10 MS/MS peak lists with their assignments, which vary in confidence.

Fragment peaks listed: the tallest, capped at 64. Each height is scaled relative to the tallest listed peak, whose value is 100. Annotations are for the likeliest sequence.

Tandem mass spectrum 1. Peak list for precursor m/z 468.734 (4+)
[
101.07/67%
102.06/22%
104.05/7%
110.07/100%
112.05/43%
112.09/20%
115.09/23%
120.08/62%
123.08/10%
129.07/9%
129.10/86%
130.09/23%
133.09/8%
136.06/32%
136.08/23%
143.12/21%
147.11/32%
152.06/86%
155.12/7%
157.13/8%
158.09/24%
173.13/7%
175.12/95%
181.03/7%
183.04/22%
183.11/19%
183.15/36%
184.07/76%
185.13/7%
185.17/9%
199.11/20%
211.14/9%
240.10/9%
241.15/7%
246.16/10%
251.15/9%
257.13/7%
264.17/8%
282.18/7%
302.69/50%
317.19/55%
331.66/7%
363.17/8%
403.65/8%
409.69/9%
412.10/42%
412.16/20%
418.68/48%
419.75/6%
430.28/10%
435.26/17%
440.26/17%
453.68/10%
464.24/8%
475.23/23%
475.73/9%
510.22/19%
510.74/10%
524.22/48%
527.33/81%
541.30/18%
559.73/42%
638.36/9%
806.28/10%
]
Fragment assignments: 101.07 -> immonium Q, 102.06 -> immonium E, 110.07 -> immonium H, 112.09 -> immonium R-NH3, 158.09 -> y1-NH3, 175.12 -> y1, 246.16 -> y2, 264.17 -> y5 2+, 282.18 -> int PIA, 317.19 -> y3, 403.65 -> b6 2+, 418.68 -> b7-H3PO4 2+, 430.28 -> y4, 475.23 -> b8-H3PO4 2+, 524.22 -> b8 2+, 527.33 -> y5, 559.73 -> b9 2+, 638.36 -> y6-NH3, 806.28 -> b6
Best match: RS(ph)SEEHQLAVQPIAAR
Posterior probability: 60%
Competing matches: RSS(ph)EEHQLAVQPIAAR (prob. 40%)
Same sequence; the site is what is uncertain.

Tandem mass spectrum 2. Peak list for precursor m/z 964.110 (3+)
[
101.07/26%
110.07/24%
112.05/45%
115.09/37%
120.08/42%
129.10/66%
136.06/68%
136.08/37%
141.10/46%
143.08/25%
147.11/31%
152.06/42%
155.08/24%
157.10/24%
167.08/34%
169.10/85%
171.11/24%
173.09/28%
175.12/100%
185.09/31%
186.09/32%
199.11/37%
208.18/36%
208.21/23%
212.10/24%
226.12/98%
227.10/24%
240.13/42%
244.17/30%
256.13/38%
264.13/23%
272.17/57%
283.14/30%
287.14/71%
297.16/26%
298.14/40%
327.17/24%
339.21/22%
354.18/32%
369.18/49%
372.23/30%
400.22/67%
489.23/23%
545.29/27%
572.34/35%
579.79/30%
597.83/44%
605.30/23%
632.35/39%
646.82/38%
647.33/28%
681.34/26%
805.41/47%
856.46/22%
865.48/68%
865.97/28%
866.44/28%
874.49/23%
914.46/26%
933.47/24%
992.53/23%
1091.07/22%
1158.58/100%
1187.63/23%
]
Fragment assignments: 101.07 -> immonium Q, 155.08 -> b2-H2O, 173.09 -> b2, 175.12 -> y1, 287.14 -> b3, 354.18 -> int QPQ, 372.23 -> a4, 400.22 -> b4, 579.79 -> y10 2+, 647.33 -> y5, 805.41 -> y7, 933.47 -> y8, 1158.58 -> y10
Best match: TANLLPSS(ph)PSSGPSNNQPQQGTTELER
Posterior probability: 35%
Competing matches: TANLLPS(ph)SPSSGPSNNQPQQGTTELER (prob. 20%); TANLLPSSPSSGPS(ph)NNQPQQGTTELER (prob. 10%); TANLLPSSPSS(ph)GPSNNQPQQGTTELER (prob. 10%)
Same sequence; the site is what is uncertain.

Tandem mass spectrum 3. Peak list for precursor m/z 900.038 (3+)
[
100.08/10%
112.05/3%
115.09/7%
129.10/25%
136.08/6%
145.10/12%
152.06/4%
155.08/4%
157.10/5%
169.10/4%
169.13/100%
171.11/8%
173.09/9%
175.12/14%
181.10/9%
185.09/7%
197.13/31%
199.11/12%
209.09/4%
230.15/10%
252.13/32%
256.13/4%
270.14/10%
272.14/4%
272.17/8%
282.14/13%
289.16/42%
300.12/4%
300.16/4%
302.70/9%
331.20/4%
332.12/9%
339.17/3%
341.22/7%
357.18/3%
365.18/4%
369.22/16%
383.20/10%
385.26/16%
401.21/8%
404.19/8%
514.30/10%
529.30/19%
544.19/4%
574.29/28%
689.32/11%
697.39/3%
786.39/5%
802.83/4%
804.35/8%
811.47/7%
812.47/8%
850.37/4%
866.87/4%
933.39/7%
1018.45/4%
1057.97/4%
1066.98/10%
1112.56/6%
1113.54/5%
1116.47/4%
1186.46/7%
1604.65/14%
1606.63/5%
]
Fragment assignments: 136.08 -> immonium Y, 171.11 -> a2, 175.12 -> y1, 181.10 -> b2-H2O, 199.11 -> b2, 272.17 -> y2, 282.14 -> b3-H3PO4, 401.21 -> y3, 804.35 -> y12 2+, 1018.45 -> y16 2+, 1112.56 -> y9
Best match: TPT(ph)PWGEELY(ph)HDQHDALFEPR
Posterior probability: 70%
Competing matches: T(ph)PTPWGEELY(ph)HDQHDALFEPR (prob. 20%)
Same sequence; the site is what is uncertain.

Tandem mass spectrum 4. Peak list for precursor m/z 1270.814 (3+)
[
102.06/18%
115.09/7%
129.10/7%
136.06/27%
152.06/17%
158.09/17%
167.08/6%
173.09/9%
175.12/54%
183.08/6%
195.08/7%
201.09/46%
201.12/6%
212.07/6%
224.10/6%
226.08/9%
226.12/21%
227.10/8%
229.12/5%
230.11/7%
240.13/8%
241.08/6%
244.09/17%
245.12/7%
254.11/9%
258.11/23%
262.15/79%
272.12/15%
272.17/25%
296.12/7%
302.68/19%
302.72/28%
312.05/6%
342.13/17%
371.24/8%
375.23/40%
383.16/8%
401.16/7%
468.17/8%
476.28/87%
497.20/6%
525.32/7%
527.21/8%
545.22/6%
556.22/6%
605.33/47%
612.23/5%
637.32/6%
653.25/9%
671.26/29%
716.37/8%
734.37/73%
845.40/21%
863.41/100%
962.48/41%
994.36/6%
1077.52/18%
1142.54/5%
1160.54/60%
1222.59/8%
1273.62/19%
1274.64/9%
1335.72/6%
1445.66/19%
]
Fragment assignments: 102.06 -> a1, 158.09 -> y1-NH3, 173.09 -> a2, 175.12 -> y1, 183.08 -> b2-H2O, 201.09 -> b2, 201.12 -> int LS, 226.08 -> int NE-H2O, 227.10 -> int PE, 229.12 -> int DI, 244.09 -> int NE, 245.12 -> y2-NH3, 254.11 -> b3-H2O, 258.11 -> int AEG, 262.15 -> y2, 272.12 -> b3, 342.13 -> int PED, 375.23 -> y3, 383.16 -> b4-H2O, 476.28 -> y4, 527.21 -> b6-H2O, 545.22 -> b6, 556.22 -> int PEDVD, 605.33 -> y5, 637.32 -> y11-H3PO4 2+, 671.26 -> b8-H3PO4, 734.37 -> y6, 845.40 -> y7-H2O, 863.41 -> y7, 962.48 -> y8, 1160.54 -> y10-H3PO4, 1273.62 -> y11-H3PO4
Best match: EAAEGSGS(ph)PEDVDNDNENENNGDIT(ph)DVEEETLSR
Posterior probability: 95%

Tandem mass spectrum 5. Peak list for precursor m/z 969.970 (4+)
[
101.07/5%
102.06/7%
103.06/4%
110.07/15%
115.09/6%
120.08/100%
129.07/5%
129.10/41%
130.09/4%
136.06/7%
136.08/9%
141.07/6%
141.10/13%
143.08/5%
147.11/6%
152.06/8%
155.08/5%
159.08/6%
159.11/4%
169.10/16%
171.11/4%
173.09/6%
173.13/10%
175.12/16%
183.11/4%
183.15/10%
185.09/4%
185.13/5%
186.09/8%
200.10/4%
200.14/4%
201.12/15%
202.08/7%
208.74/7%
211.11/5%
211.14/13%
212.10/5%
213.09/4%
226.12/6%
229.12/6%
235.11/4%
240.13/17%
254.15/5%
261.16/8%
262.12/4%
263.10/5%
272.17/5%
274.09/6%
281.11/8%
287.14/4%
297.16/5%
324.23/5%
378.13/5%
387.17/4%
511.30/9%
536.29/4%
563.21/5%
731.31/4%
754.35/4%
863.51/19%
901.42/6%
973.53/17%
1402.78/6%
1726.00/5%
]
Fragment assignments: 110.07 -> immonium H, 120.08 -> immonium F, 129.10 -> y1-H2O, 130.09 -> y1-NH3, 147.11 -> y1, 235.11 -> a2, 261.16 -> y2, 263.10 -> b2, 287.14 -> int TAN, 324.23 -> int LPL, 378.13 -> b3, 511.30 -> y4, 563.21 -> b5, 731.31 -> b7-H2O, 863.51 -> y15 2+, 973.53 -> y8, 1402.78 -> y12, 1726.00 -> y15
Best match: FDDNASVDSGFAS(ph)ANSSTANLPLISLTKPHLDHLNK
Posterior probability: 20%
Competing matches: FDDNASVDS(ph)GFASANSSTANLPLISLTKPHLDHLNK (prob. 15%); FDDNAS(ph)VDSGFASANSSTANLPLISLTKPHLDHLNK (prob. 15%); FDDNASVDSGFASANS(ph)STANLPLISLTKPHLDHLNK (prob. 15%)
Same sequence; the site is what is uncertain.

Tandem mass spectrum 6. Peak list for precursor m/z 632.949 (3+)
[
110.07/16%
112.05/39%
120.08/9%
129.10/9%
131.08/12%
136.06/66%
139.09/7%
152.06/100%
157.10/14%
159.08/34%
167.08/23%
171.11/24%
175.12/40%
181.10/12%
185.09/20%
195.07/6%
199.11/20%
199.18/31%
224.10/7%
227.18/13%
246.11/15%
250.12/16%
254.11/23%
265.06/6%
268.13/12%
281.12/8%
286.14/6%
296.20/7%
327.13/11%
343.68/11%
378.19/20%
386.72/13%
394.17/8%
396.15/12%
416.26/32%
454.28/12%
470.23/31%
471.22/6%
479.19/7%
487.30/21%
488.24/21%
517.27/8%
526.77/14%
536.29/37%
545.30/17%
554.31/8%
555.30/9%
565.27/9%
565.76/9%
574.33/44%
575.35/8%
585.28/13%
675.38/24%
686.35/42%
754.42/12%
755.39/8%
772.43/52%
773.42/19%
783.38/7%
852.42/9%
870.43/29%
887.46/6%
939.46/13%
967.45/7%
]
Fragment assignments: 131.08 -> a2, 159.08 -> b2, 175.12 -> y1, 246.11 -> b3, 268.13 -> int SPT-H2O, 286.14 -> int SPT, 327.13 -> int PND, 386.72 -> y8 2+, 416.26 -> y4, 487.30 -> y5, 574.33 -> y6, 675.38 -> y7, 754.42 -> y8-H2O, 772.43 -> y8, 870.43 -> y9-NH3, 887.46 -> y9
Best match: TGSPTSTS(ph)PNDPTSAGAIR
Posterior probability: 65%
Competing matches: TGSPTST(ph)SPNDPTSAGAIR (prob. 15%); TGSPTS(ph)TSPNDPTSAGAIR (prob. 10%); TGSPT(ph)STSPNDPTSAGAIR (prob. 5%)
Same sequence; the site is what is uncertain.

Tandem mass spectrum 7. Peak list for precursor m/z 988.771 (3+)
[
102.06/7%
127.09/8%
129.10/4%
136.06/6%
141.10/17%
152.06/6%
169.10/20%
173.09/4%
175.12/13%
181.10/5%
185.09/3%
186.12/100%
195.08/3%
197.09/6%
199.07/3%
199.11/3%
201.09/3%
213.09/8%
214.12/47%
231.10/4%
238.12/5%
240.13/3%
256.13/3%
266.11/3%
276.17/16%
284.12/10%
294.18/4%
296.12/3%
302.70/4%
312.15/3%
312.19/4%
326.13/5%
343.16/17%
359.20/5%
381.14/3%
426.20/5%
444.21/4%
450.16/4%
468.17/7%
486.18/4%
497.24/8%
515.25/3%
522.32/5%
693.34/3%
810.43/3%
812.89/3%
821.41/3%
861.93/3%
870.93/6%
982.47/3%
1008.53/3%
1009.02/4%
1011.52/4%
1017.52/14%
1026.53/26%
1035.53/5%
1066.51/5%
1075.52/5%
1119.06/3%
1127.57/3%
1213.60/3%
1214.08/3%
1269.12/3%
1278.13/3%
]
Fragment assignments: 102.06 -> immonium E, 173.09 -> int TA, 175.12 -> y1, 181.10 -> int PT-H2O, 185.09 -> int DP-CO, 186.12 -> a2, 197.09 -> b2-NH3, 199.11 -> int PT, 213.09 -> int DP, 214.12 -> b2, 231.10 -> int ET, 276.17 -> y2, 294.18 -> int PTI-H2O, 312.19 -> int PTI, 326.13 -> b3-NH3, 343.16 -> b3, 359.20 -> y3-H3PO4, 426.20 -> b4-H2O, 444.21 -> b4, 497.24 -> b5-H2O, 515.25 -> b5, 1075.52 -> y20-H3PO4 2+, 1127.57 -> b11
Best match: NVETASDPTIVQQGSSS(ph)PELGRSST(ph)TR
Posterior probability: 15%
Competing matches: NVETASDPTIVQQGSSS(ph)PELGRS(ph)STTR (prob. 10%); NVETASDPTIVQQGSSSPELGRSS(ph)T(ph)TR (prob. 5%); NVETASDPTIVQQGSSSPELGRS(ph)ST(ph)TR (prob. 5%)
Same sequence; the site is what is uncertain.

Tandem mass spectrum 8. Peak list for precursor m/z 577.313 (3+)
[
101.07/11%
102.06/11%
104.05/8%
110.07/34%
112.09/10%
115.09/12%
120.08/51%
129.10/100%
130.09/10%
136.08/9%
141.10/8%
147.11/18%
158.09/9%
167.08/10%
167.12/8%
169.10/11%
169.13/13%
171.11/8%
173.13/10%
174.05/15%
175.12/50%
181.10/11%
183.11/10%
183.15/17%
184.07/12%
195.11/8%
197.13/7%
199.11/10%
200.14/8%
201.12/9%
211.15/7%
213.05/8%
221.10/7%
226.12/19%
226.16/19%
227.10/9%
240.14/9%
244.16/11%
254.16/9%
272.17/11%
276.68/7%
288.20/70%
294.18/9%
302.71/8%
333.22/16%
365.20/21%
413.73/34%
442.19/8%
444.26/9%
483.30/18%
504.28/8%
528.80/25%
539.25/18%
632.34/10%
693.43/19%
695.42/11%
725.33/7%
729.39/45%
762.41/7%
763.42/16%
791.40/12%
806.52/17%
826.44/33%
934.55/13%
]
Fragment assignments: 101.07 -> immonium Q, 112.09 -> immonium R-NH3, 158.09 -> y1-NH3, 175.12 -> y1, 288.20 -> y2, 365.20 -> y6 2+, 413.73 -> y7 2+, 442.19 -> int PQTD, 483.30 -> b5-H3PO4, 504.28 -> y4, 539.25 -> int PPQTD, 632.34 -> y5, 693.43 -> b7-H3PO4, 729.39 -> y6, 763.42 -> a7, 791.40 -> b7, 806.52 -> b8-H3PO4, 826.44 -> y7
Best match: KLSAT(ph)PILPPQTDLR
Posterior probability: 80%
Competing matches: KLS(ph)ATPILPPQTDLR (prob. 15%)
Same sequence; the site is what is uncertain.

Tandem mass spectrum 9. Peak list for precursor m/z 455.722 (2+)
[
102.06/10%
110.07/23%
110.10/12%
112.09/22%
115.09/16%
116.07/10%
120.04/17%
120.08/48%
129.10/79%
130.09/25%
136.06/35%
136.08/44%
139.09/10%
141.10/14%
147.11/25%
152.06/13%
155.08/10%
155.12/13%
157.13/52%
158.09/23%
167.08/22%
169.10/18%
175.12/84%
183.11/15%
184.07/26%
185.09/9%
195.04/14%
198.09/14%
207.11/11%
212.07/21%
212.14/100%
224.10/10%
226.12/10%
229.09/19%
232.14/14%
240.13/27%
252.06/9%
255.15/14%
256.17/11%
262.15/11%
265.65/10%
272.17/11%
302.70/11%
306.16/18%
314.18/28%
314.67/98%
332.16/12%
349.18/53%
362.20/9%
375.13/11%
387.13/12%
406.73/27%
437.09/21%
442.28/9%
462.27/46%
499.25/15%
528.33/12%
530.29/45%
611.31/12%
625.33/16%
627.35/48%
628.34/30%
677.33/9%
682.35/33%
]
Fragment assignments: 112.09 -> immonium R-NH3, 136.08 -> immonium Y, 158.09 -> y1-NH3, 175.12 -> y1, 212.07 -> b2-NH3, 229.09 -> b2, 262.15 -> y2, 332.16 -> y3-NH3, 349.18 -> y3, 462.27 -> y4, 625.33 -> y5, 682.35 -> y6
Best match: NNGYISSR
Posterior probability: 99%

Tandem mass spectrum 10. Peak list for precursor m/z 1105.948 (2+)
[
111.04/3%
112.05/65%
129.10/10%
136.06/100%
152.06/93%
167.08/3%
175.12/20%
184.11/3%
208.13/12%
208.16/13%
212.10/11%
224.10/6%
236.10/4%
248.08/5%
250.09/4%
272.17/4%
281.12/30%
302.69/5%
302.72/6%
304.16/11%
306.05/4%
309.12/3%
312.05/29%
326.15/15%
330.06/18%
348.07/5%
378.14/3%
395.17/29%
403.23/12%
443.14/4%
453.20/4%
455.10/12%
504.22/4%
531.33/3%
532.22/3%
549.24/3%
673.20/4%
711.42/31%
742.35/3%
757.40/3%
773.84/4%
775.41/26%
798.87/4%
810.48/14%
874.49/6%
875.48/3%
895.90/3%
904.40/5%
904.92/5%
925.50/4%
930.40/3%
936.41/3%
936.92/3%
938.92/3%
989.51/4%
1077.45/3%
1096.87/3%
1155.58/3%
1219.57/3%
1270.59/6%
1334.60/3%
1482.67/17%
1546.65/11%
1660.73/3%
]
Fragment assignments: 175.12 -> y1, 304.16 -> y2, 403.23 -> y3, 453.20 -> b5-H3PO4, 531.33 -> y4, 711.42 -> y6-CH4SO, 757.40 -> y6-H2O, 773.84 -> y13 2+, 775.41 -> y6, 810.48 -> y7-CH4SO, 874.49 -> y7, 936.41 -> y16 2+, 989.51 -> y8, 1219.57 -> y10, 1270.59 -> y11-CH4SO, 1334.60 -> y11, 1482.67 -> y13-CH4SO, 1546.65 -> y13, 1660.73 -> y14
Best match: ATS(ph)PNNPDDDDDVPM(ox)KVER
Posterior probability: 80%
Competing matches: AT(ph)SPNNPDDDDDVPM(ox)KVER (prob. 20%)
Same sequence; the site is what is uncertain.

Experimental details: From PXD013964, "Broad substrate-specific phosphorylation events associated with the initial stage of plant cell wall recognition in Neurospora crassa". Sample source (organism): Neurospora crassa. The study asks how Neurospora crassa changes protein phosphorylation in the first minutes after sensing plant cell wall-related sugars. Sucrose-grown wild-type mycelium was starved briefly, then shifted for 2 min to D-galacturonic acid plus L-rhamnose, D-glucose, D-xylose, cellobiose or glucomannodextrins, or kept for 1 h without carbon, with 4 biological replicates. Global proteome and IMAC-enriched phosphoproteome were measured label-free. Cleaved with trypsin. What were the spectra measured on? Q Exactive.